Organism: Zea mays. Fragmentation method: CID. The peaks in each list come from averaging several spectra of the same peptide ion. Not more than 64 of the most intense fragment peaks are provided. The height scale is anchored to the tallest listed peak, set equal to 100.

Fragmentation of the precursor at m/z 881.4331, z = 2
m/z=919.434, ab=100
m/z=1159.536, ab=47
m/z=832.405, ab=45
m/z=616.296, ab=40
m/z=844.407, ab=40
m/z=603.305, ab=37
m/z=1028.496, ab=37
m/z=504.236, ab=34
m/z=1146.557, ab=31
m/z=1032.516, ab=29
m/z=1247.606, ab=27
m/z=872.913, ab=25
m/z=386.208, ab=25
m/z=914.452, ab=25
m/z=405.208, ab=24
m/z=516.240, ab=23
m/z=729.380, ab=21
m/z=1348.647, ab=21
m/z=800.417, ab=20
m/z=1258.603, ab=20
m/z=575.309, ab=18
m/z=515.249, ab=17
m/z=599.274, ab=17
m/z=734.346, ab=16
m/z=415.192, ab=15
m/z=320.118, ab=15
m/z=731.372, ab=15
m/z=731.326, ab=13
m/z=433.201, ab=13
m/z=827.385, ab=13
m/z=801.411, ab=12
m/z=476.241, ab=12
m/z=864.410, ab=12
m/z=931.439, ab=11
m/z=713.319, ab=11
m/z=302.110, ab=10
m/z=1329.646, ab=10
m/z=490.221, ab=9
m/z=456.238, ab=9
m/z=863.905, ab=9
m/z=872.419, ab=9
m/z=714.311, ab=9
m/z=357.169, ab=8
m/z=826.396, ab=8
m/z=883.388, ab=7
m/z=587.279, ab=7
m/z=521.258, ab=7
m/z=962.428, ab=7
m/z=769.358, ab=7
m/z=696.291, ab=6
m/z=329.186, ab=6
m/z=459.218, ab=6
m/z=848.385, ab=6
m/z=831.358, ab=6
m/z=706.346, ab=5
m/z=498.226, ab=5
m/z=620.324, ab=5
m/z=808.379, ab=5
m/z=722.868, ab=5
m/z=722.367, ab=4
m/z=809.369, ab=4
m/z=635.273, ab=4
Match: FGDIAVMNNALTEGPGR, probability 0.99
Calculated monoisotopic mass: 1760.8516 Da | Explained intensity: 58% | Backbone bonds with an ion: 12 of 16 | Residues the ladder does not order: F1-D3, P15-R17
Marked peaks: 1159.536 y11, 616.296 y6, 603.305 b6, 1028.496 y10, 504.236 b5, 1146.557 b11, 1247.606 b12, 872.913 prec-17(2+), 386.208 y4, 914.452 y9, 405.208 a4, 729.380 y7, 800.417 y8, 1258.603 y12, 575.309 a6, 515.249 y5, 599.274 y6-17, 734.346 b7, 415.192 b4-18, 320.118 b3, 433.201 b4, 801.411 y8 iso1, 476.241 a5, 302.110 b3-18, 1329.646 y13, 872.419 prec-18(2+), 357.169 internal GDIA, 962.428 b9, 329.186 y3, 848.385 b8, 831.358 b8-17, 706.346 a7, 498.226 y5-17